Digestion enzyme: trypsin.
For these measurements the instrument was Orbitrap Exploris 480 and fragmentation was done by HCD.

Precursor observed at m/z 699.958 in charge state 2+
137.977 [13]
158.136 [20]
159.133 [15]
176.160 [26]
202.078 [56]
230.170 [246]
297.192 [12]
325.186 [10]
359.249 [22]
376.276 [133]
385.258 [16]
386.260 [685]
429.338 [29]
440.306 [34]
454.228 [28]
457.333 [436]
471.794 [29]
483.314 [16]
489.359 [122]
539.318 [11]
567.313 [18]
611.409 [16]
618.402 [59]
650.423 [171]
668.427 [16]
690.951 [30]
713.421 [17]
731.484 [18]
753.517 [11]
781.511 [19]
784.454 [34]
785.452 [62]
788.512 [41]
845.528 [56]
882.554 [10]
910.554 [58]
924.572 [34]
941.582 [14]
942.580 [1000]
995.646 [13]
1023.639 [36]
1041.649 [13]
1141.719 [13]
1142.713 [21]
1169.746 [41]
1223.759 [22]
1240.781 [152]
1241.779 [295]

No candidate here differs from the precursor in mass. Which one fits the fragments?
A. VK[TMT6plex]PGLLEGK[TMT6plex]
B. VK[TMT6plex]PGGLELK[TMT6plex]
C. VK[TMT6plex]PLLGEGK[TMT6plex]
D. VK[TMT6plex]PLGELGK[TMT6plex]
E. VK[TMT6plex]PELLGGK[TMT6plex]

The answer is VK[TMT6plex]PGGLELK[TMT6plex], option B. b and y ions that find a matching peak: 9 for A, 15 for B, 7 for C, 7 for D and 7 for E.

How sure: confident
Marked peaks: y1 376.276 | y2 489.359 | y3 618.402 | y4 731.484 | y5 788.512 | y6 845.528 | y7 942.580 | y7 2+ 471.794 | y8 2+ 650.423 | b2 457.333 | b4 611.409 | b5 668.427 | b6 781.511 | b7 910.554 | b8 1023.639 | y1-NH3 359.249 | y7-H2O 924.572 | b2-NH3 440.306 | a2 429.338 | a6 753.517 | a8 995.646 | prec-H2O 2+ 690.951 | internal-PGGL 325.186 | internal-PGGLE 454.228 | internal-PGGLEL 567.313 | whole tag 230.170